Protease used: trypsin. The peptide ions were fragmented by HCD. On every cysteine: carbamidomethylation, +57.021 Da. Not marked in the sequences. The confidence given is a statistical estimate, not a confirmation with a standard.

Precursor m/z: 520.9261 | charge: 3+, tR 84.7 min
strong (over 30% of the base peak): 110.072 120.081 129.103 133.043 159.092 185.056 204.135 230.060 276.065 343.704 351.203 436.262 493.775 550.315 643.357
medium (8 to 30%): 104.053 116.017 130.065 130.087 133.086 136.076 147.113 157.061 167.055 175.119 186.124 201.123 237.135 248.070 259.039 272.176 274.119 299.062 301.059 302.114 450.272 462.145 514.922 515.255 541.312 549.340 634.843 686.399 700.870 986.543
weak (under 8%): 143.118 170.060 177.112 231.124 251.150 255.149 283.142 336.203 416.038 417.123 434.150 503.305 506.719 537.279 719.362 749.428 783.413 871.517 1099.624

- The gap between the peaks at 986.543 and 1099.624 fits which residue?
  The gap comes to 113.081. The residue that fits is leucine or isoleucine (L/I), residue mass 113.084.

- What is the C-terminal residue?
  Lysine (K)

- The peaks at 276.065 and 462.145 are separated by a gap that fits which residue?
  The gap comes to 186.080. The residue that fits is tryptophan (W), residue mass 186.079.

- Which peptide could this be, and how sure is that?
  CDWLDGKHVVFGK
Certainty: near certain, 99%

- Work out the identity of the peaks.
  y1 147.113, y2 204.135, y3 351.203, y4 450.272, y5 549.340, y6 686.399, y6++ 343.704, y8 871.517, y8++ 436.262, y9 986.543, y9++ 493.775, y10 1099.624, y10++ 550.315, y11++ 643.357, y12++ 700.870, b2 276.065, b3 462.145, b8++ 506.719, y1-H2O 129.103, y1-NH3 130.087, y2-H2O 186.124, y10-H2O++ 541.312, y11-NH3++ 634.843, a1 133.043, a2 248.070, a3 434.150, parent-H2O+++ 514.922, parent-NH3+++ 515.255, internal HV 237.135, internal DW-CO 274.119, internal DW 302.114, internal HVV 336.203, imm H 110.072, imm F 120.081, imm W 159.092

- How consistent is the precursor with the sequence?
  Using the theoretical m/z of 520.9258, one obtains an error of +0.6 ppm.

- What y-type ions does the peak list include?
  y1, y2, y3, y4, y5, y6, y8, y9, y10, y11 and y12.

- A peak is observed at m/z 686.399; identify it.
  The signal at m/z 686.399 is annotated y6: the last 6 residues (HVVFGK), charge 1+.

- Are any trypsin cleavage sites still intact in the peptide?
  The number of missed sites is 1: after K7.